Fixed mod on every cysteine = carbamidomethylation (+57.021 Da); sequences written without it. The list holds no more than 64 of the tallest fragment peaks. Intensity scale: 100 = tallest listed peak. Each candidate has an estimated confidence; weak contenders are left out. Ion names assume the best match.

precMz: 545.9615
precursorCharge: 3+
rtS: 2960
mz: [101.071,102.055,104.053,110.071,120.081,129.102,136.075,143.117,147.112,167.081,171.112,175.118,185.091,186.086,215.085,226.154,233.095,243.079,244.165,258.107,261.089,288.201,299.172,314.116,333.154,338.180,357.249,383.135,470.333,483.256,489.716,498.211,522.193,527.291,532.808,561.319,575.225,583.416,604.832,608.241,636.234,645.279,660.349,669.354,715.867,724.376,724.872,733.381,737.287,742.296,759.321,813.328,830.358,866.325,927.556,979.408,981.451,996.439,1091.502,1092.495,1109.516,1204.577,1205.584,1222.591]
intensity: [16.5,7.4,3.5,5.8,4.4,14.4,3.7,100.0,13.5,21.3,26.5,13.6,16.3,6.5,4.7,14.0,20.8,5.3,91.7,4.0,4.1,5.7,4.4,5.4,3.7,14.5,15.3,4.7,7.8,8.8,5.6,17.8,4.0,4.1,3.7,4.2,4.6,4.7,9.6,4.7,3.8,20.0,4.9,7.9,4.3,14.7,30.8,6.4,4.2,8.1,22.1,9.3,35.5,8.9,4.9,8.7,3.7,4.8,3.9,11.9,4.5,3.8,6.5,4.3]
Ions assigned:
147.11 y1 +K
244.17 y2 +P
357.25 y3 +L
470.33 y4 +I
583.42 y5 +I
927.56 y8 +NTE
532.81 y9^2 +H
561.32 y10^2 +G
604.83 y11^2 +S
669.35 y12^2 +E
733.38 y13^2 +Q
171.11 b2 +AV
299.17 b3 +Q
129.10 y1-H2O
226.15 y2-H2O
660.35 y12-H2O^2
724.38 y13-H2O^2
724.87 y13-NH3^2
143.12 a2
258.11 int. QE
101.07 immonium Q
102.06 immonium E
110.07 immonium H
Sequence: AVQESGHNTEIILPK
Estimated confidence: 99%
PTMs: none
Molecular formula: C71H118N20O24
Calculated monoisotopic mass: 1634.8628 Da
Error: -0.1 ppm
Cleavages seen: 11 of 14
Protein: starch synthase (AXG93_4085s1320, A0A176WHZ6)
Location: 716-730
Protein's organism: Marchantia polymorpha
Observed mass: 1634.863 Da
Residues the ladder does not order: A1-V2, N8-E10

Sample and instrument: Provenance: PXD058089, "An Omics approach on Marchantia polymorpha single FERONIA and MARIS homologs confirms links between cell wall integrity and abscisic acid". Derived from Marchantia polymorpha. Sample conditions: run type: fraction series; material: thallus with rhizoids; pooled conditions: Tak-1, Tak-2, Mpfer-1, Mpmri-1; extract: strong cation exchange fractionation; fraction: SCX fraction 7. Proteolytic enzyme: trypsin. Acquired on Q Exactive Plus with HCD.